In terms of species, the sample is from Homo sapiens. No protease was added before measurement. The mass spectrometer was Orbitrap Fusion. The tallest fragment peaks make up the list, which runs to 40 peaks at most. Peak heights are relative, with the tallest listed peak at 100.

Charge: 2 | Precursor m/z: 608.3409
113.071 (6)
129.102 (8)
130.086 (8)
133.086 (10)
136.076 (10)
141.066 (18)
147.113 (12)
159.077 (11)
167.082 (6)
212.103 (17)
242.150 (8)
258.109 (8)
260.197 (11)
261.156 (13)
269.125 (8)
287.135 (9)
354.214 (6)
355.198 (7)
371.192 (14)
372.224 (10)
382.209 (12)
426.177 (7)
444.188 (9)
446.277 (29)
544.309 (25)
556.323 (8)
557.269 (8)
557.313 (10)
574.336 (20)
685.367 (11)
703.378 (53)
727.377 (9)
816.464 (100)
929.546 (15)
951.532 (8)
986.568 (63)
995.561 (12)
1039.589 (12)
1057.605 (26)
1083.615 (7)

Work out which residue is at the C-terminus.
Lysine, K.

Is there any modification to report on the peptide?
No modifications to list.

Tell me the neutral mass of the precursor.
It is 1214.667 Da, since (m/z − 1.00728) × 2 gives that value.

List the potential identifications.
GTAGLLEQWLK (0.99)

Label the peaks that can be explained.
147.11 y1 +K | 260.20 y2 +L | 446.28 y3 +W | 574.34 y4 +Q | 703.38 y5 +E | 816.46 y6 +L | 929.55 y7 +L | 986.57 y8 +G | 1057.61 y9 +A | 159.08 b2 +GT | 287.14 b4 +AG | 129.10 y1-18 | 130.09 y1-17 | 556.32 y4-18 | 557.31 y4-17 | 685.37 y5-18 | 1039.59 y9-18 | 141.07 b2-18 | 212.10 b3-18 | 269.13 b4-18 | 382.21 b5-18 | 242.15 internal-AGL | 258.11 internal-EQ | 371.19 internal-LEQ | 426.18 internal-EQW-18 | 444.19 internal-EQW | 557.27 internal-LEQW

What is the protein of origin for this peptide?
Abasic site processing protein HMCES (HMCES, Q96FZ2), residues 329 to 339.